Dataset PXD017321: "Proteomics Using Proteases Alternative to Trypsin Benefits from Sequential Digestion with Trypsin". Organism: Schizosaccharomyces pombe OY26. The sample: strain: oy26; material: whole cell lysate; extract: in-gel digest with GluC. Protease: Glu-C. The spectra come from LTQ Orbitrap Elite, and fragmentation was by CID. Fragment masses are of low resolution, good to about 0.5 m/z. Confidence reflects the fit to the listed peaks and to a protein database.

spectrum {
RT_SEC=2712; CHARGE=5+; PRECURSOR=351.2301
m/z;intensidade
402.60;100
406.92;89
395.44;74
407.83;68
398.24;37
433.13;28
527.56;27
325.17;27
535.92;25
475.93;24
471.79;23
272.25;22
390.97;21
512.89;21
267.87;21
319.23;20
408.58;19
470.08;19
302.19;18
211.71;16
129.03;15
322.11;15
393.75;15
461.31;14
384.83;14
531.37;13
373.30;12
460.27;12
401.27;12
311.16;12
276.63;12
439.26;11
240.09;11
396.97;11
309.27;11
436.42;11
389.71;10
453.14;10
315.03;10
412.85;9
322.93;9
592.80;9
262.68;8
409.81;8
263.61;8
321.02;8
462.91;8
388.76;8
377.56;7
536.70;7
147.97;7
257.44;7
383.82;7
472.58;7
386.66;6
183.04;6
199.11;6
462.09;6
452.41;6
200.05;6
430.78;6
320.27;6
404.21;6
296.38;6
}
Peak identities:
- y1+ +E, 147.97
- y4+ +KRV, 531.37
- y8++, 471.79
- y10+++ +IQ, 395.44
- b3-NH3+, 311.16
- b4-NH3+, 439.26
- y9++ or b14+++, 535.92
Possible sequences:
* KAQKLIQKLGLKRVE | confident
Modified residues: none
Theoretical neutral mass: 1751.1145 Da
Mass error: -0.2 ppm
Protein match: Nascent polypeptide-associated complex subunit alpha (egd2, P87147)
Location: 26-40
Protein's organism: Schizosaccharomyces pombe
Order not shown by the fragments: K1-L5, I6-Q7, K8-L11, K12-V14